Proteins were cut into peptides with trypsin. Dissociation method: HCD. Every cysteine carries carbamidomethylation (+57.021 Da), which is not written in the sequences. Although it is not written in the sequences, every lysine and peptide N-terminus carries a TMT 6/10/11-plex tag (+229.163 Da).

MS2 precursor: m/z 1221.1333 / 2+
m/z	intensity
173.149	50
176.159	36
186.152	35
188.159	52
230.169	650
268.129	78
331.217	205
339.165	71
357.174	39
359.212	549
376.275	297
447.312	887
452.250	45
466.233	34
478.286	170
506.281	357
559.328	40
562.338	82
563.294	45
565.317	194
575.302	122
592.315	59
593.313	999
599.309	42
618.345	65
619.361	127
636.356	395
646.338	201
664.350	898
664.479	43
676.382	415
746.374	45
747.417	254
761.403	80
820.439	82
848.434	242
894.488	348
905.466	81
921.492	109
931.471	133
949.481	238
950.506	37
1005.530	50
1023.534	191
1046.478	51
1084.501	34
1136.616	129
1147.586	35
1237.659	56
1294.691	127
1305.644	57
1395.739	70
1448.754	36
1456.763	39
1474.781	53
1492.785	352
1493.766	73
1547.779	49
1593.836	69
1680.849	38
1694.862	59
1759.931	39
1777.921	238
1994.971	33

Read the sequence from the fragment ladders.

Neutral mass 2440.252 Da (precursor m/z 1221.1333, 2+).

y series, C-terminal residue first, counted from water plus a proton (19.018):
y1 376.275: +357.257 = K(+229.16)
y2 447.312: +71.037 = A
y3 562.338: +115.026 = D
y4 619.361: +57.023 = G
y5 676.382: +57.021 = G
y6 747.417: +71.035 = A
y7 894.488: +147.071 = F
y8 1023.534: +129.046 = E
y9 1136.616: +113.082 = L/I
y10 1237.659: +101.043 = T
y11 1294.691: +57.032 = G
y12 1395.739: +101.048 = T
y13 1492.785: +97.046 = P
y14 1593.836: +101.051 = T
y15 1680.849: +87.013 = S
y16 1777.921: +97.072 = P
Delta (MH+ - last y): 663.34 = residues not identified by this step

b series | from N-terminus | start H+ (1.007):
b1 359.212: +358.205 = E with the terminal +229.16
b2 506.281: +147.069 = F
b3 593.313: +87.032 = S
b4 664.350: +71.037 = A
b5 761.403: +97.053 = P
b6 848.434: +87.031 = S
b7 949.481: +101.047 = T
b9 1147.586: +198.105 = tentatively P + T, order unknown
b11 1305.644: +158.058 = tentatively A + S, or G + T, order unknown
b13 1547.779: +242.135 = tentatively E + L/I, order unknown
b14 1694.862: +147.083 = F
b ion 1994.971: +300.109 = tentatively H + Y, or N + W, order unknown
Mass difference, last b ion to MH+ minus H2O: 428.28 = tentatively A + K(+229.16), order unknown

So the match is EFSAPSTPTGTLEFAGGDAK, and its mass works out to 2440.253 Da. The mass differences alone cannot distinguish L from I.

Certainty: 99%
Marked peaks: intact tag (230.169), a1 (331.217), internal-APST (357.174), b1 (359.212), y1 (376.275), y2 (447.312), a2 (478.286), b2 (506.281), y3 (562.338), a3 (565.317), b3-H2O (575.302), b3 (593.313), y4 (619.361), a4 (636.356), b4-H2O (646.338), b4 (664.350), y5 (676.382), y6 (747.417), b5 (761.403), a6 (820.439), b6 (848.434), y7 (894.488), a7 (921.492), b7-H2O (931.471), b7 (949.481), y8-H2O (1005.530), y8 (1023.534), y9 (1136.616), b9 (1147.586), y10 (1237.659), y11 (1294.691), b11 (1305.644), y12 (1395.739), y13-H2O (1474.781), y13 (1492.785), b13 (1547.779), y14 (1593.836), y15 (1680.849), b14 (1694.862), y16 (1777.921), b18 (1994.971)